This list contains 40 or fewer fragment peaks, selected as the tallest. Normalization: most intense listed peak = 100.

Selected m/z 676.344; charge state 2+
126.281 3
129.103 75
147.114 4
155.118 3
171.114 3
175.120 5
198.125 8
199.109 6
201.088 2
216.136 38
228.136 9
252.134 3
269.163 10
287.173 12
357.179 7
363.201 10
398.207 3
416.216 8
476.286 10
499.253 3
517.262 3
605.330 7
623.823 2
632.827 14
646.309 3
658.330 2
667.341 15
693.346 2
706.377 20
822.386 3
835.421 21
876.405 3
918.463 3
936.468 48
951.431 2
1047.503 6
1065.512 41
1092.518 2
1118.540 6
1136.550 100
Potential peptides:
  SKAETETEISTR (confident, 99%)
Formula: C54H94N16O24 | Calculated mass: 1350.6627 Da | Bond coverage: 10 of 11 | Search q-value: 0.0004 | Cleavage: one end was not made by the enzyme | Stretches of unproven order: S10-T11
Identified fragments:
mz,ion
1136.550,y10
936.468,y8
1065.512,y9
216.136,b2
835.421,y7
706.377,y6
667.341,prec-H2O^2+
632.827,y11^2+
287.173,b3
269.163,b3-H2O
363.201,y3
476.286,y4
198.125,b2-H2O
416.216,b4
605.330,y5
1118.540,y10-H2O
1047.503,y9-H2O
199.109,b2-NH3
175.120,y1
499.253,b5-H2O
398.207,b4-H2O
918.463,y8-H2O
646.309,b6
517.262,b5
876.405,b8
623.823,y11-H2O^2+
201.088,int(AE)

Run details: Experimental condition: run type: standard; material: synthetic tryptic peptide pool. Run on Orbitrap Fusion ETD, fragmented with HCD. Sample: chemically synthesised peptides.